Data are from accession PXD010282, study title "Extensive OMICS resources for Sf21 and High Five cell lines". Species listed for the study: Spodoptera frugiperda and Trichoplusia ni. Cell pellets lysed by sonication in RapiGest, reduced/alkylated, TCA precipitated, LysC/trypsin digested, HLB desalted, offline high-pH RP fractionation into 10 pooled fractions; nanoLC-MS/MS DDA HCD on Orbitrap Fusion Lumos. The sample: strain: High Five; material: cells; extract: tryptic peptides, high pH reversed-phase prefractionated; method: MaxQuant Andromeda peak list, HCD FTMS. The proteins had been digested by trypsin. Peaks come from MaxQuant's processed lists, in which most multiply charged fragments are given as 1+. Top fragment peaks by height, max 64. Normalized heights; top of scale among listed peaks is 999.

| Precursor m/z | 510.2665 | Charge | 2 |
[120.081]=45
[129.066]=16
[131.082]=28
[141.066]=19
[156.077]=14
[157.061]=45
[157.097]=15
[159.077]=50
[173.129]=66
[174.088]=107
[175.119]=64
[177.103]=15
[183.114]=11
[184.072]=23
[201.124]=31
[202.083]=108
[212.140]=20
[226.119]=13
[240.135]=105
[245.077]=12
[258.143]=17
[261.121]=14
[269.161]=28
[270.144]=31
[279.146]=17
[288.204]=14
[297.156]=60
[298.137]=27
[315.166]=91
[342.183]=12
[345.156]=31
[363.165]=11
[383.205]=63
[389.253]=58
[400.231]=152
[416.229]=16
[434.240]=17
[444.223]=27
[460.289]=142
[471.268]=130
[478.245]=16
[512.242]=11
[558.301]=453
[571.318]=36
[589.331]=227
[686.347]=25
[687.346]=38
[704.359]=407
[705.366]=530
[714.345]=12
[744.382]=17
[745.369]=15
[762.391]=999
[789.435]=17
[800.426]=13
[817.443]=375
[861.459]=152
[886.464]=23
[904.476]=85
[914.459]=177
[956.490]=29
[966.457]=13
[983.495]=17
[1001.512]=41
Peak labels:
  120.081 immonium F
  131.082 a2
  141.066 b2-18
  157.097 int VG
  159.077 b2
  173.129 int TV-28
  175.119 y1
  183.114 int TV-18
  201.124 int TV
  226.119 int PQ
  240.135 b3-18
  258.143 b3
  297.156 b4-18
  315.166 b4
  363.165 int GFSA
  383.205 y3-17
  400.231 y3
  444.223 b5-18
  471.268 y4
  558.301 y5
  705.366 y6
  744.382 y7-18
  745.369 y7-17
  762.391 y7
  861.459 y8
Match: GTVGFSAPQR
Estimated probability: 0.99
Monoisotopic mass: 1018.5196 Da | Bond coverage: 7 of 9 | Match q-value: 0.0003